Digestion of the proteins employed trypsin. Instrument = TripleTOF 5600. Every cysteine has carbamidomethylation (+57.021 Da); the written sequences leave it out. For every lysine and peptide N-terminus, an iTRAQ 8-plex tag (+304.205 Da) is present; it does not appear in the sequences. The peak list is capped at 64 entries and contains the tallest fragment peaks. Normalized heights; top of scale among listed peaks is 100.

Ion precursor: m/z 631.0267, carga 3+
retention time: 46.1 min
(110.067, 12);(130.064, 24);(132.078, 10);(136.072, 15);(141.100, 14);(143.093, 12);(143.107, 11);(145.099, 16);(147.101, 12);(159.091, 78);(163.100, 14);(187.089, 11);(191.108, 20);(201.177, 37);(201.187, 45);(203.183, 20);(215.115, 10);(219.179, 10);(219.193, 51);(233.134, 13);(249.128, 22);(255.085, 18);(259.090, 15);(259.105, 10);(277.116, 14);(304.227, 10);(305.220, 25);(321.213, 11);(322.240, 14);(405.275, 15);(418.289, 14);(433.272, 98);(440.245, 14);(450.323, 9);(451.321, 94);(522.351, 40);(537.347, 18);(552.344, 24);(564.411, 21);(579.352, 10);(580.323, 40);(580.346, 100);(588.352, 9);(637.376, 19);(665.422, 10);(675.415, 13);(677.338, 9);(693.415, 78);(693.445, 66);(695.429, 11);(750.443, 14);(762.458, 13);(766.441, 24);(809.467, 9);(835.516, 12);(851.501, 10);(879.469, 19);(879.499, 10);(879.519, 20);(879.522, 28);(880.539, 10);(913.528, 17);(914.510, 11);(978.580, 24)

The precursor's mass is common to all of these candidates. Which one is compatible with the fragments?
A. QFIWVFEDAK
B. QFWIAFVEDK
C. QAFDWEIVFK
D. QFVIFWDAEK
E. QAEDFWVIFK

Choice A, QFIWVFEDAK. Compare the matched b and y ions: 8 for A, 4 for B, 2 for C, 3 for D and 2 for E.

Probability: 99%
Annotation: 159.091: Imm-W | 259.105: internal FE-H2O | 277.116: internal FE | 405.275: a1+ | 433.272: b1+ | 451.321: y1+ | 522.351: y2+ | 552.344: a2+ | 580.346: b2+ | 637.376: y3+ | 665.422: a3+ | 675.415: b3-H2O+ | 693.415: b3+ | 879.499: b4+ | 978.580: b5+